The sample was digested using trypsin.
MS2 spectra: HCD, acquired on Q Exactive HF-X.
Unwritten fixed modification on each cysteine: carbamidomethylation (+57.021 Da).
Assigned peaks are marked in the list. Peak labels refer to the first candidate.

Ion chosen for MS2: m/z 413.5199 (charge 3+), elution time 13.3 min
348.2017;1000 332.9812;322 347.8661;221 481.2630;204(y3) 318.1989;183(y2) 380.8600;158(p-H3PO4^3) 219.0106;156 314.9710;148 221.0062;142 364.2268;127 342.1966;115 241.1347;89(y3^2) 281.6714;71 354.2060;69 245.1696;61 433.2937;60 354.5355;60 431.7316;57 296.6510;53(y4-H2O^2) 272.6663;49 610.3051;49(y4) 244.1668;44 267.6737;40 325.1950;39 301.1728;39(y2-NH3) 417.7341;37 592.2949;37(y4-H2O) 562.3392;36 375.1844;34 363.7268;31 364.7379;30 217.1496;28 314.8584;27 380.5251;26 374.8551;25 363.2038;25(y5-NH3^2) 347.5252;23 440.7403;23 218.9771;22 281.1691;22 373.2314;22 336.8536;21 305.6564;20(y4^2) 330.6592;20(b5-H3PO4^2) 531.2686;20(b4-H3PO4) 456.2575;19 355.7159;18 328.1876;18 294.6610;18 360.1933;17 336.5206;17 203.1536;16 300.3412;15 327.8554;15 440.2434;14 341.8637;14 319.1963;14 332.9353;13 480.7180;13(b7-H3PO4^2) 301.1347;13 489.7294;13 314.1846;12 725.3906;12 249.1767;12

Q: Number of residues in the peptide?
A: Its length is 8 residues.

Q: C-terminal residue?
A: Arginine (R)

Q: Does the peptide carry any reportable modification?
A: Yes, the peptide has phosphorylation on S1, a heavy SILAC label on R2, phosphorylation on S3, a SILAC label on K4 and a heavy SILAC label on R8.

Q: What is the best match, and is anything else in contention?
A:
1) S[Phospho]R[Label:13C(6)]S[Phospho]K[Label:2H(4)]EYHR[Label:13C(6)], 99%

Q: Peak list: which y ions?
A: y2, y3 and y4.